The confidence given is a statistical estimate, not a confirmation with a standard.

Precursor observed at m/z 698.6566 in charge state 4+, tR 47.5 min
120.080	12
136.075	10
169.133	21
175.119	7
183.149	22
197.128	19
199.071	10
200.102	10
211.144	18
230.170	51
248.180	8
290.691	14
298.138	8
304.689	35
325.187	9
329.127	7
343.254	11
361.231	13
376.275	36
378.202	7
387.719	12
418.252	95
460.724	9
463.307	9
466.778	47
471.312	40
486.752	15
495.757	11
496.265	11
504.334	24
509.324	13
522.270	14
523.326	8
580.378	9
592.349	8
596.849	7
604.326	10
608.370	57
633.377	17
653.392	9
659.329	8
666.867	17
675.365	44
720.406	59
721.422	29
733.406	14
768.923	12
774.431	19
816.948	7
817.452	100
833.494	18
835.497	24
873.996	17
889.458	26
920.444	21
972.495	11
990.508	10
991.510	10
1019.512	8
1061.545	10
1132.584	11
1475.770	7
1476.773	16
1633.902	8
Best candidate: (tmt)-LQHINPLLPAC(cam)LNK(tmt)EESK(tmt), 99%
Formula: C116[13C]12H214N29[15N]3O34S
Calculated mass: 2790.6035 Da
Error: -2.2 ppm
Bond coverage: 15 of 17
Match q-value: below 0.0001
From protein: Mini-chromosome maintenance complex-binding protein (MCMBP, Q9BTE3)
Order not fixed by the main ion series: N13-E15
Peaks accounted for: y1 376.275 | y2 463.307 | y3 592.349 | y6 2+ 596.849 | y7 2+ 653.392 | y8 2+ 733.406 | y9 2+ 768.923 | y10 1633.902 | y10 2+ 817.452 | y11 2+ 873.996 | y16 3+ 774.431 | b1 343.254 | b2 471.312 | b3 608.370 | b3 2+ 304.689 | b4 2+ 361.231 | b5 835.497 | b5 2+ 418.252 | b6 2+ 466.778 | a3 580.378 | internal PL-CO 183.149 | internal PL 211.144 | internal INP 325.187 | internal PAC(cam) 329.127 | intact tag 230.170

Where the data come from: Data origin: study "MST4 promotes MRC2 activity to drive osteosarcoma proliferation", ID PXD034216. Sampled organism(s): Homo sapiens. Sample details: strain: SaOS-2; material: osteosarcoma cells; tmt mix: MST4 overexpression and empty vector control, three replicates each. Protease used: trypsin. Instrument = Orbitrap Fusion; fragmentation = HCD.